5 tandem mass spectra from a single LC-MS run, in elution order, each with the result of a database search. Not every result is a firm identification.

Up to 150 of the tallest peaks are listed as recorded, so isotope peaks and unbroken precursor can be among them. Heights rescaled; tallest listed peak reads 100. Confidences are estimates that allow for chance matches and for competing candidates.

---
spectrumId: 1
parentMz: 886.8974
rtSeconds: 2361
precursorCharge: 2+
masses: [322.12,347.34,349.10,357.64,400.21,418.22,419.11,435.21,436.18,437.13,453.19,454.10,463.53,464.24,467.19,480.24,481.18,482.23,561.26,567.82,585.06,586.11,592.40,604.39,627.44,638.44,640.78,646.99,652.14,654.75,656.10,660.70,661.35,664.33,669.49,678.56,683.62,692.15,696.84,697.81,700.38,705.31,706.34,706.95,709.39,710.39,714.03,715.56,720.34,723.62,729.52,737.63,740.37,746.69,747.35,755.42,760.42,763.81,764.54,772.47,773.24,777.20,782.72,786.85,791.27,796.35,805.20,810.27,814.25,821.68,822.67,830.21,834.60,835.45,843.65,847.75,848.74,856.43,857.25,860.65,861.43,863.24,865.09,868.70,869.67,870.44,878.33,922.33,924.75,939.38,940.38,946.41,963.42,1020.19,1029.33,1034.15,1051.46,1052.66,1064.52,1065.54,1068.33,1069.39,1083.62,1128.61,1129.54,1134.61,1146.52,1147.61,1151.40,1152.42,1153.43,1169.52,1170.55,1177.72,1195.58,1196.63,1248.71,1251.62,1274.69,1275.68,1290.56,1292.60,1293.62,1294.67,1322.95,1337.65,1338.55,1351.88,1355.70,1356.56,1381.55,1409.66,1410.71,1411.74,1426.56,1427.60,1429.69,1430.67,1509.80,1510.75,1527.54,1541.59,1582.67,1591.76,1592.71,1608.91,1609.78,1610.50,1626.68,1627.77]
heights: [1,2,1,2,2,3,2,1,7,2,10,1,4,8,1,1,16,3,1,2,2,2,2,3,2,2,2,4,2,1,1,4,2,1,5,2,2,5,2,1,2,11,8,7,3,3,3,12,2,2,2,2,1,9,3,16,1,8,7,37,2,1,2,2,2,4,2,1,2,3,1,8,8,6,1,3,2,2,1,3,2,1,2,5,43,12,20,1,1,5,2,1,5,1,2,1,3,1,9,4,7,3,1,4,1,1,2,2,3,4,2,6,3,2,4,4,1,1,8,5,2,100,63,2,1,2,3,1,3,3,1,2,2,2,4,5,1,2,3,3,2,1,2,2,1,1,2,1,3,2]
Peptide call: NDNHPMTEETWATVK (confidence 99%)
Calculated monoisotopic mass: 1771.7835 Da
Precursor error: -1.9 ppm
Intensity explained: 54%
From protein: Phosphoenolpyruvate carboxykinase (ATP) (pckA, A0A1M6AEM9)
Fragment assignments: y3 (347.34), y4 (418.22), a4 (453.19), b4-NH3 (464.24), b4 (481.18), y5 (604.39), b6-NH3 (692.15), y6 (705.31), b6 (709.39), y12++ (715.56), b13-H2O++ (755.42), y13++ (772.47), y7 (834.60), b8 (939.38), b8 isotope (940.38), y8 (963.42), b9-NH3 (1051.46), y9 (1064.52), y9 isotope (1065.54), b9 (1068.33), b9 isotope (1069.39), b10-H2O (1151.40), b10-NH3 (1152.42), b10-NH3 isotope (1153.43), b10 (1169.52), b10 isotope (1170.55), y10 (1195.58), y10 isotope (1196.63), y11-H2O (1274.69), y11 (1292.60), y11 isotope (1293.62), b11-NH3 (1338.55), b11 (1355.70), b12 (1426.56), b12 isotope (1427.60), b13 (1527.54), b14 (1626.68), b14 isotope (1627.77)

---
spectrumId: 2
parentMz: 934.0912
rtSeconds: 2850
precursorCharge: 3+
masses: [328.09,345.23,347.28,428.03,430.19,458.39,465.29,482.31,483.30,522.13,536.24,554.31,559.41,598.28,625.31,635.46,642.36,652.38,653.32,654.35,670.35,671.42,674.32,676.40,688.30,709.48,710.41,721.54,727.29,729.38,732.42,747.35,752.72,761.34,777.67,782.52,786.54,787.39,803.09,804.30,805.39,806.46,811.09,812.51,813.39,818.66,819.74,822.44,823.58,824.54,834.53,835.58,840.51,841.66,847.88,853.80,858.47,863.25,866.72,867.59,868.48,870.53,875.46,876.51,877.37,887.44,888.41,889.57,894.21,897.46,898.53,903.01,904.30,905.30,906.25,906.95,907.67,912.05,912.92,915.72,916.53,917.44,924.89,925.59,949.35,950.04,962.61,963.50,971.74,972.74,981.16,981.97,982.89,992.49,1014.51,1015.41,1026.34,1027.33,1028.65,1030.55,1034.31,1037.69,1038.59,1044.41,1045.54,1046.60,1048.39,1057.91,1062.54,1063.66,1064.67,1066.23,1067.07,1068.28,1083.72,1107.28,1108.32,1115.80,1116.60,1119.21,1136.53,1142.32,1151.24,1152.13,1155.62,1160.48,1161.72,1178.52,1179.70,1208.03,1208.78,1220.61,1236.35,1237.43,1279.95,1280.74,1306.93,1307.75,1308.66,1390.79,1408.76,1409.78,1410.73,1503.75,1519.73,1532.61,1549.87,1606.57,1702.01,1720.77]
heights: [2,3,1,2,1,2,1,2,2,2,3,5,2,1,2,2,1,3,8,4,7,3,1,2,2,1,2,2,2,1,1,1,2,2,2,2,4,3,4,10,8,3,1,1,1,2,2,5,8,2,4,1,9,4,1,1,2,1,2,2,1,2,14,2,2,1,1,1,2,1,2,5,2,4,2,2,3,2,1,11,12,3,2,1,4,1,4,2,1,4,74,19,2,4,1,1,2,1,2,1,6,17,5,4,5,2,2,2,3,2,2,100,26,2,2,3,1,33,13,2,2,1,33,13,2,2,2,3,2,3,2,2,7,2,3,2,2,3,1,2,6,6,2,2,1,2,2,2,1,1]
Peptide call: GNASGLAVGLPDGQMGNSEVGHM(ox)NMGAGR (confidence 65%); or GNASGLAVGLPDGQMGNSEVGHMNM(ox)GAGR (confidence 20%)
The fragments leave the site open.
From protein: 2,3-bisphosphoglycerate-independent phosphoglycerate mutase (gpmI, A0A1M5QFC0)
Fragment assignments (best match): b7-NH3 (554.31), b8-H2O (652.38), b8-NH3 (653.32), b8-NH3 isotope (654.35), b8 (670.35), b8 isotope (671.42), b10-H2O (822.44), b10 (840.51), b10 isotope (841.66), y19++ (981.16), y20++ (1037.69), y10 (1045.54), y10 isotope (1046.60), y21++ (1066.23), y22++ (1115.80), y23++ (1151.24), y25++ (1236.35), y26++ (1279.95)

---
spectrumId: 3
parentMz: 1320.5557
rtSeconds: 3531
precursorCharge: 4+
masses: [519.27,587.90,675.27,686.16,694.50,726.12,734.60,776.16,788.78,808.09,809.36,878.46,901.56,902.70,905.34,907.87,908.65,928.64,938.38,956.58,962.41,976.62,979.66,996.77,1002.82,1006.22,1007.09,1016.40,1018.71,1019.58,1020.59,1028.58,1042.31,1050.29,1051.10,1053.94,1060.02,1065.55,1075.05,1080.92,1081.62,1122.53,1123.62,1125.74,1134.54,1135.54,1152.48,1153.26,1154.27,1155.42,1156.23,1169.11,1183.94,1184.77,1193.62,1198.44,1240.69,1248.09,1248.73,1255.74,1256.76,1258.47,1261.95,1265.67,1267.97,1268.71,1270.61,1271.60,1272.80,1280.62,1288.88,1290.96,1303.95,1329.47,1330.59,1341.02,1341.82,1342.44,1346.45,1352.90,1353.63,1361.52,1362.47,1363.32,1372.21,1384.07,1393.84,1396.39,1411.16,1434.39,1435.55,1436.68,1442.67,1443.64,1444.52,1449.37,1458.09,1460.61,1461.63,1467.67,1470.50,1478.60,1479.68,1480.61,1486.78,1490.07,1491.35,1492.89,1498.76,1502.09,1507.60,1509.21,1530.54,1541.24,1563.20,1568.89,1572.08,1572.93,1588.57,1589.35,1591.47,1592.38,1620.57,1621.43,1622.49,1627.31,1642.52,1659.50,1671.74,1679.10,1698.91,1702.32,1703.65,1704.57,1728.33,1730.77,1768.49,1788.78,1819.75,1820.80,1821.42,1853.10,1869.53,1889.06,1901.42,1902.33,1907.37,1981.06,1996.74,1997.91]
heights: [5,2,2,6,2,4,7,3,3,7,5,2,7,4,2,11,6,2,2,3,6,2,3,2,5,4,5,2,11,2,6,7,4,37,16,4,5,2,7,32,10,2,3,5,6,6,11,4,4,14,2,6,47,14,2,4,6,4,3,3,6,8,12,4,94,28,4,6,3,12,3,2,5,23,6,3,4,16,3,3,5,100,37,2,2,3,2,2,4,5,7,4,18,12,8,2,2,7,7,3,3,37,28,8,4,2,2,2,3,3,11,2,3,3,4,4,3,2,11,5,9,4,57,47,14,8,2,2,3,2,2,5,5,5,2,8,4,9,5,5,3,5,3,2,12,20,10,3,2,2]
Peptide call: not identified

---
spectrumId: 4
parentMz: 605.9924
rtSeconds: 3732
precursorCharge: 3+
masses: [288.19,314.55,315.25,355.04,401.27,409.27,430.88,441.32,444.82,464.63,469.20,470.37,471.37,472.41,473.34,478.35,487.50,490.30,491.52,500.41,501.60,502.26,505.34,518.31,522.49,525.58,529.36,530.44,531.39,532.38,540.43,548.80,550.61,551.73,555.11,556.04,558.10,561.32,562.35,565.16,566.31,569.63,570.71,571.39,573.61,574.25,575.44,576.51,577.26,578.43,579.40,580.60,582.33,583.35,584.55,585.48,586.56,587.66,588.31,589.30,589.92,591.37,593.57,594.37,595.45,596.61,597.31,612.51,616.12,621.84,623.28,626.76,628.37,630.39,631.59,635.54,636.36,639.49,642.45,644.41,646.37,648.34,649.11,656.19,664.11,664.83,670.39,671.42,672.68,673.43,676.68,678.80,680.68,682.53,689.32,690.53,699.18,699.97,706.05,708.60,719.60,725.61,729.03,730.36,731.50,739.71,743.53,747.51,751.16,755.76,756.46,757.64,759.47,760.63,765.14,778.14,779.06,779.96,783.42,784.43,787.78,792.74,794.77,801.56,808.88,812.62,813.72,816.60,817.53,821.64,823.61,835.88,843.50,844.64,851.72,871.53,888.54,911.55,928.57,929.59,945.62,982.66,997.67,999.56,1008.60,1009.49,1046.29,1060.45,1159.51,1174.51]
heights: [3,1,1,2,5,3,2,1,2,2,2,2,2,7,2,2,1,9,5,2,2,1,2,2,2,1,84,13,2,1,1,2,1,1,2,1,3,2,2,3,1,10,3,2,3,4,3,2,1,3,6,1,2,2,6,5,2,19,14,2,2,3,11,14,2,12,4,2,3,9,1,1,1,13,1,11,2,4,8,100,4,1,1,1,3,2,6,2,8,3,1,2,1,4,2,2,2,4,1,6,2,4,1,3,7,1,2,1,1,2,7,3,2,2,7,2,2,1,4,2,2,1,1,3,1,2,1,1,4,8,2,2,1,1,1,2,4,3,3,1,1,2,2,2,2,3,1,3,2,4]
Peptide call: unidentified

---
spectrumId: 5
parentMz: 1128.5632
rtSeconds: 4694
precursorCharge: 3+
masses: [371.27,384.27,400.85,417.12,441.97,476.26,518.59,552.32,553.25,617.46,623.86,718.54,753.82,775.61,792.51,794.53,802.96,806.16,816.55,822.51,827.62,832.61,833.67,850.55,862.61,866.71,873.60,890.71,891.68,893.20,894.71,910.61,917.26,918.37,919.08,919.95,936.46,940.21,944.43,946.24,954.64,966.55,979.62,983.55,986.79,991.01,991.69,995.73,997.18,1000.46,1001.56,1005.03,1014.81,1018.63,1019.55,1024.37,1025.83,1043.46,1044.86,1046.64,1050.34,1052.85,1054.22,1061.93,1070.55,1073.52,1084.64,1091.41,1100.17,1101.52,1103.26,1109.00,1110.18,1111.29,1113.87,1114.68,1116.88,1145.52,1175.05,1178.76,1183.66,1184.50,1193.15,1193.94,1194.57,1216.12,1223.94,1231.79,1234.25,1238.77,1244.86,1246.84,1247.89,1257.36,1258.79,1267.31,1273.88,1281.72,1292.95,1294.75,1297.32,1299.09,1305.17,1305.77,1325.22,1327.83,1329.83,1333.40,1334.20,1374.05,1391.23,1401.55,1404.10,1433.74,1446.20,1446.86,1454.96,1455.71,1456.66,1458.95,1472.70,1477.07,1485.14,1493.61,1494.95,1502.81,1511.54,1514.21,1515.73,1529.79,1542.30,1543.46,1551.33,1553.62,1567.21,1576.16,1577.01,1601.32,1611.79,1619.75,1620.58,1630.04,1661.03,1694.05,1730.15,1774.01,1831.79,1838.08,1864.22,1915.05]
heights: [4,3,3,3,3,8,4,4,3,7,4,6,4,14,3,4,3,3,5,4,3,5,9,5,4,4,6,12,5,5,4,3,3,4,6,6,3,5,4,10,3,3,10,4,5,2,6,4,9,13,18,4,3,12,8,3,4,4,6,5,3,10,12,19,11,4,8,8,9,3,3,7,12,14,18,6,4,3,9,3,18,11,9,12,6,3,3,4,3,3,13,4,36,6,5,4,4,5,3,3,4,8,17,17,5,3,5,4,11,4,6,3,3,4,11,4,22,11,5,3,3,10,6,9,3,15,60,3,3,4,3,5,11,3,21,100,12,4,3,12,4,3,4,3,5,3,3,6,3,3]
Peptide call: IFEQLQADSLKEEGTFAMTLIQDGNQIESK (confidence 99%)
Calculated monoisotopic mass: 3382.6603 Da
Precursor error: +2.2 ppm
Intensity explained: 41%
From protein: ABC-type glycerol-3-phosphate transport system, substrate-binding protein (SAMN02745229_03482, A0A1M6DAI9)
Fragment assignments: y4 (476.26), y6 (718.54), y7 (775.61), y8 (890.71), y8 isotope (891.68), y18++ (991.69), y9-NH3 (1001.56), y9 (1018.63), y9 isotope (1019.55), b19-H2O++ (1061.93), b19++ (1070.55), y20-H2O++ (1111.29), y10-H2O (1113.87), b21-H2O++ (1175.05), b21++ (1183.66), y11 (1244.86), b22++ (1247.89), b11 (1273.88), b26++ (1454.96), y13 (1477.07), b27++ (1511.54), b28-H2O++ (1567.21), b28++ (1576.16), b29++ (1619.75)

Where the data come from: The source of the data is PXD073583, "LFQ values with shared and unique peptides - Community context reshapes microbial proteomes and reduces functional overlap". Cell pellets sonicated, proteins separated by SDS-PAGE with in-gel digestion, or S-Trap plus basic pH reversed-phase fractionation for pairwise pellets; supernatants enriched with StrataClean beads then gel. C18 nanoLC, CID data-dependent MS/MS on LTQ Orbitrap, Velos Pro or Elite. Recorded for this sample: medium: YCFA medium. The proteins underwent trypsin digestion. MS2 fragmentation method: CID. The fragment scans are low resolution (about ±0.5 m/z).